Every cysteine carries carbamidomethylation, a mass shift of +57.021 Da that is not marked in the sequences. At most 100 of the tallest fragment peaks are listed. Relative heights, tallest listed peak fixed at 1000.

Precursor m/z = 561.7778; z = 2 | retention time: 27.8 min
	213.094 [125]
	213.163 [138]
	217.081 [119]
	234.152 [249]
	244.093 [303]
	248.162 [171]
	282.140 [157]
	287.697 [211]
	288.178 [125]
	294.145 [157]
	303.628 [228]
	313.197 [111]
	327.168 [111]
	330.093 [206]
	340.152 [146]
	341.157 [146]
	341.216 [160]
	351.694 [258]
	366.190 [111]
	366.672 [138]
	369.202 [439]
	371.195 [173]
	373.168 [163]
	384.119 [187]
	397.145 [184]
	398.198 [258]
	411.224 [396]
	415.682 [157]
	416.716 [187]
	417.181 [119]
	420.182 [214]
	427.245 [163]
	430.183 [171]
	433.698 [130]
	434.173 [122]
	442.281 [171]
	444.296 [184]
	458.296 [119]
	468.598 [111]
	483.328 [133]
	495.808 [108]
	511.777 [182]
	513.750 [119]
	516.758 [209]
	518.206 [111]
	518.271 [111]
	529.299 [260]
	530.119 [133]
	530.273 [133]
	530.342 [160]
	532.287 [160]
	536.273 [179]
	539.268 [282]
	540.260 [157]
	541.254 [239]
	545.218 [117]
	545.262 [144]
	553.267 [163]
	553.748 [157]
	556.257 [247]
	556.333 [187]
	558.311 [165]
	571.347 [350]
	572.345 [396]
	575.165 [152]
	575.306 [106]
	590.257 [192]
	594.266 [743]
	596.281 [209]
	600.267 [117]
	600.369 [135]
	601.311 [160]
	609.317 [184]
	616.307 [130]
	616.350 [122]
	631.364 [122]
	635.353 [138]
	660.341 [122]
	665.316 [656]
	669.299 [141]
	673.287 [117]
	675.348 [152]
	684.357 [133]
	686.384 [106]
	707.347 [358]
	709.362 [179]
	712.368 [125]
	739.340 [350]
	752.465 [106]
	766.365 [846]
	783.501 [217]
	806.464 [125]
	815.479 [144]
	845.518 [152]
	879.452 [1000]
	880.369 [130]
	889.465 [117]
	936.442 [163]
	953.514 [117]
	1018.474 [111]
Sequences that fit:
1) NELTEEM(ox)LK: probable, 90%
Modifications: oxidation on M7
Elemental formula: C46H79N11O19S
Theoretical neutral mass: 1121.5274 Da
Mass error: +12.1 ppm
Bond coverage: 4 of 8
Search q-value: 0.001
Source protein: Peptidyl-prolyl cis-trans isomerase, hypothetical (BruAb1_0703, Q57E56)
Residues: 72-80
Measured neutral mass: 1121.541 Da
Peak assignments: [(244.093, "b2"), (340.152, "b3-NH3"), (536.273, "y4"), (665.316, "y5"), (766.365, "y6"), (879.452, "y7")]

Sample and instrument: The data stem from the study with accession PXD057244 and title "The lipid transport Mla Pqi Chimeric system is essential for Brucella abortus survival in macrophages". Sample from Brucella abortus. Sample conditions: material: cell lysate; extract: Strep-tag affinity pull-down of MpcA (MagStrep XT beads). The protease used was trypsin. Tandem mass spectra were obtained on timsTOF Pro.